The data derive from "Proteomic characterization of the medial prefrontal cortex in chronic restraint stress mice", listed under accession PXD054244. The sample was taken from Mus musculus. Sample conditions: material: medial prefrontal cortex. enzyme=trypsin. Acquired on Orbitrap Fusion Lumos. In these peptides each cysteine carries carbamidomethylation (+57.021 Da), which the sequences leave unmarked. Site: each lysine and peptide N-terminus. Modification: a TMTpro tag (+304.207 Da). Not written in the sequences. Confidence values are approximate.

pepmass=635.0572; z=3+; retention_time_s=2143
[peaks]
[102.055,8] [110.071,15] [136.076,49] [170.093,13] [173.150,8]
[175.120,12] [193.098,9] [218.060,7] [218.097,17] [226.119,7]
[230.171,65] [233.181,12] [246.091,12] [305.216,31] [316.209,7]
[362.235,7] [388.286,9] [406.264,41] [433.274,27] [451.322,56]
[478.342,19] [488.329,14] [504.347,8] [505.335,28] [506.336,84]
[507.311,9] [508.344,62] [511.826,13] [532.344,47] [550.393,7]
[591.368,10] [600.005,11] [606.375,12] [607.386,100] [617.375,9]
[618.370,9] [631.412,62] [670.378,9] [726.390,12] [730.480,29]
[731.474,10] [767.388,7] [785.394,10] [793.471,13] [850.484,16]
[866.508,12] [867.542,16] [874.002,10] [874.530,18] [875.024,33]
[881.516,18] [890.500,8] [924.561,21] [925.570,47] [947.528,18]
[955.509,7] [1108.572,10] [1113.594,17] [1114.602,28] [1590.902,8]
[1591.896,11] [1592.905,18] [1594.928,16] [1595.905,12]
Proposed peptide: GKLDGMELK, probability 90%
PTMs: only the fixed ones; Molecular formula: C66[13C]21H150N14[15N]6O23S; Error: +3.6 ppm; Share of listed intensity explained: 11%; Bonds covered: 4 of 8; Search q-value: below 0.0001; Protein: Leucine zipper putative tumor suppressor 1 (Lzts1, P60853); Protein's organism: Mus musculus
Ions assigned: 451.322 is y1, 881.516 is y5, 362.235 is b1, 511.826 is b4^2+, 670.378 is b7^2+, 102.055 is E immonium, 305.216 is whole tag
Probably mixed in: QVVVCGYGEVGK (3+), giving 508.344 is y2, 532.344 is b2, 631.412 is b3, 730.480 is b4, 793.471 is y5, 947.528 is b6